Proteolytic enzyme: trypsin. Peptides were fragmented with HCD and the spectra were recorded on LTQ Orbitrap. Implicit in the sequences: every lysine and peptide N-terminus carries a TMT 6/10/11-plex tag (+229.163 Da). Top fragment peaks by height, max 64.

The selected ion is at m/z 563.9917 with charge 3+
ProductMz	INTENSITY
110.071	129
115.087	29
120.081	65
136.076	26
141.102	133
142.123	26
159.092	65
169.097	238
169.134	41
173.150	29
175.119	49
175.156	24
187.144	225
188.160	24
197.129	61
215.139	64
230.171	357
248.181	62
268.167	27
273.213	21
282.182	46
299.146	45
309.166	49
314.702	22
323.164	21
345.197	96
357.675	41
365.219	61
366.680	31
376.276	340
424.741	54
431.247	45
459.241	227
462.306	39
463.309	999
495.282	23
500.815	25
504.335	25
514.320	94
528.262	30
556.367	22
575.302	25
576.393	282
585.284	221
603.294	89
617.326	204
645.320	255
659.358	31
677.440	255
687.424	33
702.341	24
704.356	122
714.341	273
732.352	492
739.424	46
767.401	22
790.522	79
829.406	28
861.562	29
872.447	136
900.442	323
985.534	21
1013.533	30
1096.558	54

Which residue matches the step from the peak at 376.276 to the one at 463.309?
The observed gap, 87.033, agrees with the residue mass of serine (S), 87.032.

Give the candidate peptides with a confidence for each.
DNWSPALTISK, 0.99

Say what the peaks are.
internal-PA-CO: 141.102
imm. W: 159.092
internal-PA: 169.097
internal-LT-CO: 187.144
internal-LT-H2O: 197.129
internal-LT: 215.139
cleaved tag: 230.171
internal-PAL: 282.182
b1+: 345.197
y1+: 376.276
a2+: 431.247
b2+: 459.241
y2+: 463.309
y8-H2O++: 514.320
y3+: 576.393
a3+: 617.326
b3+: 645.320
y4+: 677.440
a4+: 704.356
b4-H2O+: 714.341
b4+: 732.352
y5+: 790.522
b5+: 829.406
y6+: 861.562
a6+: 872.447
b6+: 900.442
a7+: 985.534
b7+: 1013.533
b8-H2O+: 1096.558

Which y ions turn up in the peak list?
y1, y2, y3, y4, y5 and y6.

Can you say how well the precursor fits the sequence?
From the calculated m/z, 563.9907, an error of +1.7 ppm follows.

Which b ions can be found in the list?
b1, b2, b3, b4, b5, b6 and b7.

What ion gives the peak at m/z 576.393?
The peak at m/z 576.393 is the ion y3+, which here means the last 3 residues (ISK), charge 1+.